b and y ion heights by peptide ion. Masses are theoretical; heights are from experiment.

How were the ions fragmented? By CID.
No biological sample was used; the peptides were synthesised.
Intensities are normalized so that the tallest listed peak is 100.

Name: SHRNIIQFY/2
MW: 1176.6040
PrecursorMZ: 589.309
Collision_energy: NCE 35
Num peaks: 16
182.081 4 y1
225.098 2 b2
329.150 16 y2
361.209 2 b6++
381.199 2 b3
425.238 30 b7++
457.208 8 y3
495.242 1 b4
498.772 100 b8++
545.793 1 y8++
570.292 4 y4
608.326 10 b5
721.410 29 b6
849.469 27 b7
953.520 5 y7
996.537 3 b8

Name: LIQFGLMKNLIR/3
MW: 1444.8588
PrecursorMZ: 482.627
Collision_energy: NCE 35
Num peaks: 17
175.119 2 y1
201.147 1 y3++
227.175 12 b2
288.203 3 y2
322.216 1 y5++
355.234 5 b3
387.736 2 y6++
401.287 6 y3
444.278 3 y7++
466.275 6 b8++
472.789 16 y8++
502.302 1 b4
515.330 4 y4
546.323 17 y9++
610.353 100 y10++
666.895 11 y11++
672.408 2 b6

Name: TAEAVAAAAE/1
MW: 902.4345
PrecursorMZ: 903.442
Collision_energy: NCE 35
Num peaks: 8
432.209 3 y5
472.240 3 b5
531.277 2 y6
543.277 7 b6
602.314 1 y7
614.314 21 b7
685.352 68 b8
756.389 100 b9

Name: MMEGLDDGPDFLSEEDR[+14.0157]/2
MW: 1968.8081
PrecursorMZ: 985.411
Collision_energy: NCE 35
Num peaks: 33
304.162 3 y2
392.131 5 b3
433.204 7 y3
449.152 3 b4
561.259 2 y9++
562.247 19 y4
589.770 1 y10++
647.283 1 y11++
649.279 79 y5
677.263 14 b6
761.339 4 y13++
762.363 47 y6
789.850 13 y14++
792.290 31 b7
849.312 9 b8
854.371 87 y15++
909.431 33 y7
919.891 11 y16++
946.365 2 b9
1024.458 4 y8
1061.391 19 b10
1121.511 50 y9
1178.532 100 y10
1208.460 15 b11
1293.559 56 y11
1321.544 22 b12
1408.586 82 y12
1521.670 8 y13
1537.619 5 b14
1578.692 19 y14
1666.661 4 b15
1707.734 4 y15
1781.688 4 b16

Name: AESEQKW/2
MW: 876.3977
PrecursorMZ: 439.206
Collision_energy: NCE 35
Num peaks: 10
201.087 37 b2
205.097 11 y1
333.192 1 y2
337.161 1 b6++
339.166 2 y5++
403.688 5 y6++
417.162 4 b4
673.315 13 b6
677.325 100 y5
806.368 2 y6